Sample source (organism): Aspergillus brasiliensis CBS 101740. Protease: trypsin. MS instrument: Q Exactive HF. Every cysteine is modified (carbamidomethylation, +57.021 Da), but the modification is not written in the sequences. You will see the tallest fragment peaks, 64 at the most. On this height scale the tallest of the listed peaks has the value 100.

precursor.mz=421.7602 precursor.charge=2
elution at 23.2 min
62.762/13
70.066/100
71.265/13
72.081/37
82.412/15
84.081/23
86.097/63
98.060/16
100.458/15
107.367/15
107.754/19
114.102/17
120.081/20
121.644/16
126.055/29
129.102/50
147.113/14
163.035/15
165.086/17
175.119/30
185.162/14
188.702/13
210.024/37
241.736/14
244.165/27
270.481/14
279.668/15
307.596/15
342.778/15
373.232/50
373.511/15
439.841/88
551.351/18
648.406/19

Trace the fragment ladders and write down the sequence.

For precursor m/z 421.7602 and charge 2+: neutral mass 841.506 Da.

Reading the y ions from the C-terminus, with water plus a proton (19.018) as the start:
y1 147.113: +128.095 = K
y2 244.165: +97.052 = P
y? 551.351: +307.186 = a gap, left open
y? 648.406: +97.055 = P
Last y -> MH+ (whole peptide): 194.11 = tentatively P + P

So far the sequence reads [194.11]P[307.186]PK, with masses in place of the unread parts.

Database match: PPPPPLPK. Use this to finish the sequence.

- PP: calculated 194.106, observed 194.11
- PPL: calculated 307.190, observed 307.186
The whole peptide comes to 841.506 Da, against 841.506 measured.

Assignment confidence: 0.98
Peak identities: {"70.066": "imm P", "86.097": "imm L/I", "373.232": "y7^2+", "129.102": "y1-18", "244.165": "y2", "84.081": "imm K-17", "648.406": "y6", "551.351": "y5", "147.113": "y1"}